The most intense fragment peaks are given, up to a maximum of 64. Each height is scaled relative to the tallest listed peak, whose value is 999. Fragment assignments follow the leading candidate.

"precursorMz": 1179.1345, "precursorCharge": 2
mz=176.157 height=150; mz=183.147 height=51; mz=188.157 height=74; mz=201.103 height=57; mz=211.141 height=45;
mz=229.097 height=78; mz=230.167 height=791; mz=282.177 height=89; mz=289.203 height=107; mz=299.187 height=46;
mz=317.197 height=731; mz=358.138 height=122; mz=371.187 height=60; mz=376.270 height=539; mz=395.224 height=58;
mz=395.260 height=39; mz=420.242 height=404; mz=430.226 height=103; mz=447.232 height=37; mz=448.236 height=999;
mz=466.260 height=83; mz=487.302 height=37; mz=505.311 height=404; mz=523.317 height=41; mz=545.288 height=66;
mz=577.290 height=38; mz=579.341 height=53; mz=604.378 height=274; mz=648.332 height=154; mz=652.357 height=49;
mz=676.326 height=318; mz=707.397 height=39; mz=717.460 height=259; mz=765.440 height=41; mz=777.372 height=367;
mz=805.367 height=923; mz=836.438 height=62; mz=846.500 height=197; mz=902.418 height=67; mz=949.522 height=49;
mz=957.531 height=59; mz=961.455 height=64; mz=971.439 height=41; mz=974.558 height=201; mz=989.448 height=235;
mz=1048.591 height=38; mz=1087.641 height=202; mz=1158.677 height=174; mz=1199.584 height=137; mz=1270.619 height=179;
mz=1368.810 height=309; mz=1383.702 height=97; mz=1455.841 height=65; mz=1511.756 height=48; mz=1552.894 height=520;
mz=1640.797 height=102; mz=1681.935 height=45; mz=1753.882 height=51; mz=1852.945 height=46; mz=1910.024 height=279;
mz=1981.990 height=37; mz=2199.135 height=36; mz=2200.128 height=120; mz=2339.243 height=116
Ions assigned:
  376.270 y1+
  505.311 y2+
  604.378 y3+
  717.460 y4+
  846.500 y5+
  974.558 y6+
  1087.641 y7+
  1158.677 y8+
  1368.810 y10+
  1455.841 y11+
  1552.894 y12+
  1681.935 y13+
  1910.024 y15+
  317.197 b1+
  448.236 b2+
  545.288 b3+
  676.326 b4+
  805.367 b5+
  902.418 b6+
  989.448 b7+
  1199.584 b9+
  1270.619 b10+
  1383.702 b11+
  1511.756 b12+
  1640.797 b13+
  1753.882 b14+
  1852.945 b15+
  1981.990 b16+
  487.302 y2-H2O+
  957.531 y6-NH3+
  430.226 b2-H2O+
  971.439 b7-H2O+
  289.203 a1+
  420.242 a2+
  648.332 a4+
  777.372 a5+
  961.455 a7+
  183.147 internal PL-CO
  201.103 internal MP-CO
  211.141 internal PL
  229.097 internal MP
  282.177 internal PLA
  358.138 internal PME
  371.187 internal LQE
  395.224 internal PSPL
  395.260 internal PLAL
  466.260 internal PSPLA
  523.317 internal PLALQ
  579.341 internal PSPLAL
  652.357 internal PLALQE
  230.167 intact tag
Peptide matches:
1. [TMT6plex]-SMPMEPSPLALQELVEK[TMT6plex] | 0.90
Modified residues: a TMT 6/10/11-plex tag on the N-terminus and a TMT 6/10/11-plex tag on K17
Calculated mass: 2356.2788 Da
Precursor mass error: -10.3 ppm
Matched intensity: 93%
Bond coverage: 15 of 16
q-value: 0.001
Neutral mass: 2356.254 Da
Residues the ladder does not order: P8-L9

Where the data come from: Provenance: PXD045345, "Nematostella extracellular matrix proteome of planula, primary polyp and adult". Sampled organism(s): Nematostella vectensis. Sample conditions: material: decellularized mesoglea (extracellular matrix). The proteins were cleaved with trypsin. MS/MS acquired on Q Exactive.